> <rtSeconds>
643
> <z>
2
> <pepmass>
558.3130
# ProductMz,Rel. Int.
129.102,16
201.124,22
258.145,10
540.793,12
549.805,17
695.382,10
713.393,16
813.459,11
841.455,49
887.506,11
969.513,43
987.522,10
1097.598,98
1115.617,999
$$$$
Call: EVIRSQQQK, 90%
Monoisotopic mass: 1114.6095 Da
Error: +1.8 ppm
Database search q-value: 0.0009
Species: Homo sapiens
Matched peaks: 129.102 [y1-H2O] | 201.124 [a2] | 258.145 [y2-NH3] | 549.805 [parent-NH3 2+] | 695.382 [b6-H2O] | 713.393 [b6] | 813.459 [a7] | 841.455 [b7] | 887.506 [y7] | 969.513 [b8] | 1115.617 [parent]

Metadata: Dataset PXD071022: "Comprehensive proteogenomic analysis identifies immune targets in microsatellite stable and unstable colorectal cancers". The sample is from Homo sapiens. Conditions of this sample: material: primary tumor tissue (colon); clinical group: colorectal adenocarcinoma; extract: HLA class I peptides (W6/32 immunoprecipitation). The workflow contained no protease digestion step. Tandem mass spectra were obtained on Orbitrap Ascend.